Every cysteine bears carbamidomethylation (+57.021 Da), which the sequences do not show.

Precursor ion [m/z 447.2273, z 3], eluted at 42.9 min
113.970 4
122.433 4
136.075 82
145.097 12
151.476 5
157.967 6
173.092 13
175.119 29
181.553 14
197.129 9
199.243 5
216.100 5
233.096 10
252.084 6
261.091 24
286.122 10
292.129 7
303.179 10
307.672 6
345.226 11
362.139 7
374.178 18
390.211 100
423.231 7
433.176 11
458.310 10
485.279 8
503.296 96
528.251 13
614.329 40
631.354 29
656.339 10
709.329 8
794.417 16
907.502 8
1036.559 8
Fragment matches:
y1	175.12
y2	303.18
y3	390.21
y4	503.30
y5	631.35
y6	794.42
y7	907.50
b2	173.09
b4	433.18
b6	709.33
y5-17	614.33
b3-18	286.12
b5-18	528.25
a2	145.10
int SQ	216.10
int TM	233.10
int ME	261.09
int YQ	292.13
int TME	362.14
int MEL	374.18
immonium Y	136.08
Proposed sequence: ATMELYQISQR [near certain]
Mods: none
Molecular formula: C57H94N16O19S
Theoretical neutral mass: 1338.6602 Da
Error: -0.1 ppm
Matched intensity: 83%
Source protein: Interferon-stimulated gene 20 kDa protein (ISG20, Q96AZ6)
Location: 157-167
Measured neutral mass: 1338.660 Da

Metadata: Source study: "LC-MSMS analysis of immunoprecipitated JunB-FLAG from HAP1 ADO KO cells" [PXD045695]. The sample was taken from Homo sapiens. The study asks whether N-terminal cysteine proteins are acetylated by NatA or oxidised by the oxygen-sensing enzyme ADO. Here, FLAG-tagged JunB was immunoprecipitated from ADO knockout HAP1 cells treated with control siRNA or siRNA against NAA10 or NAA20, with two biological replicates each. The JunB N-terminal acetylation status was then determined by LC-MS/MS. The sample: strain: HAP1; material: cells; genotype: ADO knockout, transfected with JUNB-FLAG plasmid; health: chronic myelogenous leukemia derived cell line; treatment: non-targeting control siRNA; dose: 25 nM siRNA; medium: IMDM; extract: JUNB-FLAG immunoprecipitation (Flag-Trap), Arg-C digest. Instrument = Orbitrap Eclipse; fragmentation = HCD.